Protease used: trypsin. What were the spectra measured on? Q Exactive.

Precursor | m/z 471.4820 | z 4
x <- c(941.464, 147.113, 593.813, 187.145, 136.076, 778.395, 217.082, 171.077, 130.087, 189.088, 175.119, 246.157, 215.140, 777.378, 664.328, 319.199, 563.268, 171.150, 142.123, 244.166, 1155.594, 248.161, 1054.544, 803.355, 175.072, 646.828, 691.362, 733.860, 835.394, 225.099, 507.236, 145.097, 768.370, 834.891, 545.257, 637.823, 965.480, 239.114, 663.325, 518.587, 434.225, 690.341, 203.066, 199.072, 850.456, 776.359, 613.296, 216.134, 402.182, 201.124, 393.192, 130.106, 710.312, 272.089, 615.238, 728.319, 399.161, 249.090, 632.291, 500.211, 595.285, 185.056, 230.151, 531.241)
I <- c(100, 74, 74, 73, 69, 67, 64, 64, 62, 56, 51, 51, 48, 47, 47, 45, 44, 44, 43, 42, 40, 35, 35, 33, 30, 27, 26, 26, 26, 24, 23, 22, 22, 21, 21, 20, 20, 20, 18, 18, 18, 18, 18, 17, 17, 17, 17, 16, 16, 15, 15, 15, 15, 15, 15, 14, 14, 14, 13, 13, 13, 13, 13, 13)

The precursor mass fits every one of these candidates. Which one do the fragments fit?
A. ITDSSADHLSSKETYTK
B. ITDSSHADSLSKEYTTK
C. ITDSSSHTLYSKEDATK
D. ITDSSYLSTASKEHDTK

C

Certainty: very strong
Peak labels: 941.464 is y8, 147.113 is y1, 187.145 is a2, 136.076 is immonium Y, 778.395 is y7, 217.082 is internal-TD, 130.087 is y1-NH3, 189.088 is internal-TD-CO, 215.140 is b2, 777.378 is y14++, 319.199 is y3, 563.268 is y5, 1155.594 is y10, 248.161 is y2, 1054.544 is y9, 175.072 is internal-SS, 646.828 is y11++, 691.362 is y6, 733.860 is y13++, 835.394 is y15++ M+1, 225.099 is internal-SH, 768.370 is y14-H2O++, 834.891 is y15++, 545.257 is y5-H2O, 637.823 is y11-H2O++, 239.114 is internal-HT, 518.587 is y14+++, 434.225 is y4, 690.341 is y12++, 203.066 is internal-DS, 199.072 is internal-TD-H2O, 216.134 is internal-SK, 710.312 is b7-H2O, 728.319 is b7, 399.161 is internal-SSSH, 185.056 is internal-DS-H2O, 230.151 is y2-H2O